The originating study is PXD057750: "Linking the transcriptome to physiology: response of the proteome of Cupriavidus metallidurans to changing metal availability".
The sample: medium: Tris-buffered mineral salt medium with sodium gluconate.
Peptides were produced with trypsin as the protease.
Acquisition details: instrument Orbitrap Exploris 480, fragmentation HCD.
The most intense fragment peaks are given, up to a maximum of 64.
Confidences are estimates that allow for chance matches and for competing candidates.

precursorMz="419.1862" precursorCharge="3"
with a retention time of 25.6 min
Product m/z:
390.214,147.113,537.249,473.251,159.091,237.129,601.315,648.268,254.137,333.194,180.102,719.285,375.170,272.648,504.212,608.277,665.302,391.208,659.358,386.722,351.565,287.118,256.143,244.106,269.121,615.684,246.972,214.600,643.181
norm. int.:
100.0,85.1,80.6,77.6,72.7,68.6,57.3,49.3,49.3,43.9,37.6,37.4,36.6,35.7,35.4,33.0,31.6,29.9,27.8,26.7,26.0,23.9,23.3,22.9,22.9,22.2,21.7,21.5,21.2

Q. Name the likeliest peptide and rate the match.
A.
* KMDESGAM[Oxidation]GWK (firm, 99%)

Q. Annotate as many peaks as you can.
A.
- 390.214: y3
- 147.113: y1
- 537.249: y4
- 473.251: y4-CH4SO
- 159.091: immonium W
- 648.268: b6
- 333.194: y2
- 375.170: b3
- 504.212: b4
- 665.302: y6
- 287.118: b5-H2O^2

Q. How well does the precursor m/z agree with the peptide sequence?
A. The computed m/z is 419.1864; the error is therefore -0.4 ppm.